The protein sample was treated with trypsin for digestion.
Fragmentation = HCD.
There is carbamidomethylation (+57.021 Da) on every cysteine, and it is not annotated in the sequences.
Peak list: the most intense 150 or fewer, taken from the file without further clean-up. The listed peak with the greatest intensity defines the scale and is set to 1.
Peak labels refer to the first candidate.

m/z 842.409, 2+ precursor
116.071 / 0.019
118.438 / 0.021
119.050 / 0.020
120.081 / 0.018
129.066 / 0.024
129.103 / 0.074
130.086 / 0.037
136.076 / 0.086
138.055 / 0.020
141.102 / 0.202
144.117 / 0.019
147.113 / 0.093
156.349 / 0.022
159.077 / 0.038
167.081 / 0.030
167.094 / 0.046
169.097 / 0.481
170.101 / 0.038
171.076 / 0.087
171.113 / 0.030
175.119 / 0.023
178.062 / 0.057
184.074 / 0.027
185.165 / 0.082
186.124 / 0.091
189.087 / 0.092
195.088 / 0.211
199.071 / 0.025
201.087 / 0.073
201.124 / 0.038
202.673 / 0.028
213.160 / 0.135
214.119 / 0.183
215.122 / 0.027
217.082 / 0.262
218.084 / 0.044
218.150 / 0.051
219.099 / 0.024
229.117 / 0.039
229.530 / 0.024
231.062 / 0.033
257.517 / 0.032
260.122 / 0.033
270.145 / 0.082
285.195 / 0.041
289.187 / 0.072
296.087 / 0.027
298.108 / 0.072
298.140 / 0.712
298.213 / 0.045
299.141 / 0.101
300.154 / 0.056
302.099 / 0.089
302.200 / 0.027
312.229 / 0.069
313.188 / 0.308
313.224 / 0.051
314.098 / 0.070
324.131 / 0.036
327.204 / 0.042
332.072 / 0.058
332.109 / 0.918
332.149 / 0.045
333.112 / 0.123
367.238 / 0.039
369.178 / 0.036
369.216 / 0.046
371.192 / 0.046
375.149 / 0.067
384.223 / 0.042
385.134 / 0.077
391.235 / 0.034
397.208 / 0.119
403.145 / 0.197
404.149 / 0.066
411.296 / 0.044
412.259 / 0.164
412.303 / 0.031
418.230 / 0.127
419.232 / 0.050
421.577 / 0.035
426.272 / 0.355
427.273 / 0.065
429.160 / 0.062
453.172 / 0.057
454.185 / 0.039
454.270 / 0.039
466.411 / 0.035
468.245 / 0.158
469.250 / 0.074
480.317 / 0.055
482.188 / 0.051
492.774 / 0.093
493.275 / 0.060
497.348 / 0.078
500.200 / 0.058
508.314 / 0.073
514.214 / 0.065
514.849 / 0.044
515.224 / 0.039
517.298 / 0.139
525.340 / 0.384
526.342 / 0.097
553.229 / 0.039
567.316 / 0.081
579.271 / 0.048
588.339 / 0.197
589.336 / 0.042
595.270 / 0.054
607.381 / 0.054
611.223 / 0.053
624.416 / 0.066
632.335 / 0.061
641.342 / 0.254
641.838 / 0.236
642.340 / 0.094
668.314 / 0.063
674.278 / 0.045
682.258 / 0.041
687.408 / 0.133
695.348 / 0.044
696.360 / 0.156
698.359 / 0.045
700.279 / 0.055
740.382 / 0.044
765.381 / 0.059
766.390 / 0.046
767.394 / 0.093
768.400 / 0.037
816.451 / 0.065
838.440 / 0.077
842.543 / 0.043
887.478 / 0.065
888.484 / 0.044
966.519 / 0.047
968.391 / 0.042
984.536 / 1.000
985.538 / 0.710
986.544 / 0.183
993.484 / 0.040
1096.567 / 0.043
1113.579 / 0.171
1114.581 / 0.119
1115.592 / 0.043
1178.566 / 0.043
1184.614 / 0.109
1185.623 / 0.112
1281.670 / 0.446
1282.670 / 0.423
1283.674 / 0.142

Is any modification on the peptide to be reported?
No, nothing to report.

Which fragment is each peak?
| m/z | ion |
|---|---|
| 147.113 | y1 +K |
| 218.150 | y2 +A |
| 289.187 | y3 +A |
| 418.230 | y4 +E |
| 517.298 | y5 +V |
| 588.339 | y6 +A |
| 687.408 | y7 +V |
| 816.451 | y8 +E |
| 887.478 | y9 +A |
| 984.536 | y10 +P |
| 492.774 | y10 2+ |
| 1113.579 | y11 +E |
| 1184.614 | y12 +A |
| 1281.670 | y13 +P |
| 641.342 | y13 2+ |
| 217.082 | b2 +TD |
| 332.109 | b3 +D |
| 403.145 | b4 +A |
| 500.200 | b5 +P |
| 700.279 | b7 +AE |
| 129.103 | y1-H2O |
| 130.086 | y1-NH3 |
| 201.124 | y2-NH3 |
| 966.519 | y10-H2O |
| 632.335 | y13-H2O 2+ |
| 199.071 | b2-H2O |
| 314.098 | b3-H2O |
| 385.134 | b4-H2O |
| 482.188 | b5-H2O |
| 553.229 | b6-H2O |
| 189.087 | a2 |
| 375.149 | a4 |
| 141.102 | int(AP-CO) |
| 169.097 | int(AP) |
| 171.113 | int(VA) |
| 201.087 | int(AE) |
| 229.117 | int(EV) |
| 231.062 | int(DD) |
| 298.140 | int(PAE) |
| 300.154 | int(AEV) |
| 302.099 | int(DDA) |
| 369.178 | int(APAE) |
| 371.192 | int(AEVA) |
| 397.208 | int(PAEV) |
| 468.245 | int(PAEVA) |
| 567.316 | int(PAEVAV) |
| 595.270 | int(PAEPAE) |
| 170.101 | int(AP) M+1 |
| 218.084 | b2 M+1 |
| 299.141 | int(PAE) M+1 |
| 333.112 | b3 M+1 |
| 404.149 | b4 M+1 |
| 419.232 | y4 M+1 |
| 469.250 | int(PAEVA) M+1 |
| 493.275 | y10 2+ M+1 |
| 641.838 | y13 2+ M+1 |
| 642.340 | y13 2+ M+2 |
| 888.484 | y9 M+1 |
| 985.538 | y10 M+1 |
| 986.544 | y10 M+2 |
| 1114.581 | y11 M+1 |
| 1115.592 | y11 M+2 |
| 1185.623 | y12 M+1 |
| 1282.670 | y13 M+1 |
| 1283.674 | y13 M+2 |

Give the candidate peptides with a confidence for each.
TDDAPAEPAEVAVEAAK, probability 99%
Further peaks fit a co-eluting peptide: GHEELTGEDYNVEEEGDRAPFK, 3+, precursor 841.04. Ions: b2 195.088, b3 324.131, y3 391.235, b4 453.172, b9 968.391